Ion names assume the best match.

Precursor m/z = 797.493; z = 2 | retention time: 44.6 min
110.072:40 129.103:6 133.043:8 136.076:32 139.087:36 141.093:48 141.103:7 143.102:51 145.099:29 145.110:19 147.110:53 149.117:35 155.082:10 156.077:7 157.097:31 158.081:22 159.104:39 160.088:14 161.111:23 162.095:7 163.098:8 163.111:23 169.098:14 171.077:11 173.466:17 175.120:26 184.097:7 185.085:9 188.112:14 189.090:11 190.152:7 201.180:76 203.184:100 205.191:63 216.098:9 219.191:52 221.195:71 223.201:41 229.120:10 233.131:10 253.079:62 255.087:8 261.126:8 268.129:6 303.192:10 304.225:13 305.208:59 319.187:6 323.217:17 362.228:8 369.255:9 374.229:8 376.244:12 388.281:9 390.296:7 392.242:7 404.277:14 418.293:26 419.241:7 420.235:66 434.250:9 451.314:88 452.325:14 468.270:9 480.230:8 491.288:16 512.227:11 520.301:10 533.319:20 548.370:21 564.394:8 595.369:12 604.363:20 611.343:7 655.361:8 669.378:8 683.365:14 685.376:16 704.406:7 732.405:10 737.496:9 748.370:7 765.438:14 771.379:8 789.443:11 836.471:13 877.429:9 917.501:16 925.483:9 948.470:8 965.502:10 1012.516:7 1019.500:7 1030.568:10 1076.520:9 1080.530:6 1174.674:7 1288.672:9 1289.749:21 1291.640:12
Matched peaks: 451.314 [y_1] | 564.394 [y_2] | 420.235 [b_1] | 533.319 [b_2] | 604.363 [b_3] | 732.405 [b_4] | 789.443 [b_5] | 917.501 [b_6] | 1030.568 [b_7] | 392.242 [a_1] | 305.208 [cleaved tag]
Call: [iTRAQ8plex]-DLAQGQLLK[iTRAQ8plex]
How sure: 90%
Mods: an iTRAQ 8-plex tag on the N-terminus and an iTRAQ 8-plex tag on K9
Theoretical neutral mass: 1592.9711 Da
Bond coverage: 8 of 8
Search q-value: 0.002
Stretches of unproven order: none

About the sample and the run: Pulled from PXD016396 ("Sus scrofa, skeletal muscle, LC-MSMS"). Species: Sus scrofa domesticus. Experimental condition: run type: fraction series; strain: Duroc x Landrace x Large White crossbred; material: longissimus dorsi skeletal muscle; multiplexed diets: control (1.31% lysine), lysine deficiency (0.83% lysine), lysine rescue, pooled reference; fraction: 14. Proteolysis was carried out with trypsin. For these measurements the instrument was Orbitrap Fusion and fragmentation was done by HCD.